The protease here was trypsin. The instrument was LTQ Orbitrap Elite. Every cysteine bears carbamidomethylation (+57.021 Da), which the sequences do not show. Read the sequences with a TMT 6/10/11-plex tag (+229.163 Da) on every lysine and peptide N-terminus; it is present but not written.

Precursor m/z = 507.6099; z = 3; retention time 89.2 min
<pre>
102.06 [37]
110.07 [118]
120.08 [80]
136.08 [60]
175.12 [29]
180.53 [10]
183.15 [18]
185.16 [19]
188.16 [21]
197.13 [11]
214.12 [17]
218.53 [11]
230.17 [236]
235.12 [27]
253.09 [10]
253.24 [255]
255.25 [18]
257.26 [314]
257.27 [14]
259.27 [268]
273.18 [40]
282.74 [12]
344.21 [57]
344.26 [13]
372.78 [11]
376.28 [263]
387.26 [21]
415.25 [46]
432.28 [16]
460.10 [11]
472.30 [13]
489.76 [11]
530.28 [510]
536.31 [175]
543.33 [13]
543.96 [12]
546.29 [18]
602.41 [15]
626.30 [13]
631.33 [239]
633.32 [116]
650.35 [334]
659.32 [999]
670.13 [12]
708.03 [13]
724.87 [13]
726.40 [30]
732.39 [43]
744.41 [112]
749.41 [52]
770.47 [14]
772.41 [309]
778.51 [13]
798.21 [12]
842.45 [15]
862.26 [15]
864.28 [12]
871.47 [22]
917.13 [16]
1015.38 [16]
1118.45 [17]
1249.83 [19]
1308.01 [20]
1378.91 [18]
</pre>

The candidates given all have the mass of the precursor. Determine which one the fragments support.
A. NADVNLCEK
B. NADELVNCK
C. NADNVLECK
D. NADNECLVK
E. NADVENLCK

NADELVNCK, candidate B. b and y ion matches: 4 for A, 10 for B, 5 for C, 4 for D and 5 for E.

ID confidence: very strong
Peak assignments: 376.28 [y1], 536.31 [y2], 650.35 [y3], 749.41 [y4], 344.21 [b1], 415.25 [b2], 530.28 [b3], 659.32 [b4], 772.41 [b5], 871.47 [b6], 633.32 [y3-NH3], 732.39 [y4-NH3], 387.26 [a2], 631.33 [a4], 744.41 [a5], 214.12 [internal VN], 102.06 [E immonium], 230.17 [whole tag]